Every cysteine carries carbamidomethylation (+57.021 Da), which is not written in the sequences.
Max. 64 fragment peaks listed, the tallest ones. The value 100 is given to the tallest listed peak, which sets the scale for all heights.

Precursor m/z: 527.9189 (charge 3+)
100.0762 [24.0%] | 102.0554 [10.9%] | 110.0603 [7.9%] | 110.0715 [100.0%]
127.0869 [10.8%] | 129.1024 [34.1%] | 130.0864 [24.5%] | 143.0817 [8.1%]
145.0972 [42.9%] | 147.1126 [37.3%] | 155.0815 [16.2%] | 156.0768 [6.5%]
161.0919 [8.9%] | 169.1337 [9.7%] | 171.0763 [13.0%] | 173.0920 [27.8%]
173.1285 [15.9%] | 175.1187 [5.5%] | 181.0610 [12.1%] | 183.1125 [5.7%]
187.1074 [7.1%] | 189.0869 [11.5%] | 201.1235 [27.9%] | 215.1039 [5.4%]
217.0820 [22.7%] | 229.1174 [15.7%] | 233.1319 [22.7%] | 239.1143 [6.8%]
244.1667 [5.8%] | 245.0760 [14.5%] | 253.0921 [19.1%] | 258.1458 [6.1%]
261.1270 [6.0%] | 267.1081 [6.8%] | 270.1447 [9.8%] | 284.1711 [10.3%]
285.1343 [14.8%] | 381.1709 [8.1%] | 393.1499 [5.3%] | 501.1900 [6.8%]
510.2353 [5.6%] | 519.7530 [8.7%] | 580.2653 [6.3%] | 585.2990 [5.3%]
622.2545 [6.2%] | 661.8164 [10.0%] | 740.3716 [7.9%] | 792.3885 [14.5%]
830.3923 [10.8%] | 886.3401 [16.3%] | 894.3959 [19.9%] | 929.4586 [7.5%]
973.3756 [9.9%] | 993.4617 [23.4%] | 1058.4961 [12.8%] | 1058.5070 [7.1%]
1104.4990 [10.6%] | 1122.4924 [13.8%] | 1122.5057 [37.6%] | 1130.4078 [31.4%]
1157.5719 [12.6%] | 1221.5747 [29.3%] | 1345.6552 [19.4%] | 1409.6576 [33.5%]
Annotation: 147.1126 [y1+ +K]; 894.3959 [y7+]; 993.4617 [y8+ +V]; 1122.5057 [y9+ +E]; 1221.5747 [y10+ +V]; 661.8164 [y11++ +T]; 1409.6576 [y12+ +S]; 173.0920 [b2+ +AT]; 129.1024 [y1-H2O+]; 130.0864 [y1-NH3+]; 258.1458 [y2-H2O+]; 1058.5070 [y9-CH4SO+]; 1104.4990 [y9-H2O+]; 1157.5719 [y10-CH4SO+]; 1345.6552 [y12-CH4SO+]; 155.0815 [b2-H2O+]; 145.0972 [a2+]; 102.0554 [imm(E)]
Interpretation: ATSTVEVDM[+15.9949]ERAEK, probability 0.99
Modified residues: oxidation on M9; Theoretical neutral mass: 1580.7352 Da; Precursor mass error: -0.2 ppm; Matched intensity: 40%; Bond coverage: 7 of 13; Organism: Danio rerio; Order taken from the database: A1-T2, D8-E13

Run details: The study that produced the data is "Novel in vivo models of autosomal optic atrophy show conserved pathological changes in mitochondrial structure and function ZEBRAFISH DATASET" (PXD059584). The biological source of the sample is Danio rerio. Sample conditions: material: larval heads. The peptides result from digestion with trypsin. Instrument = Q Exactive. Charge deconvolution was applied to those fragments whose charge was readable.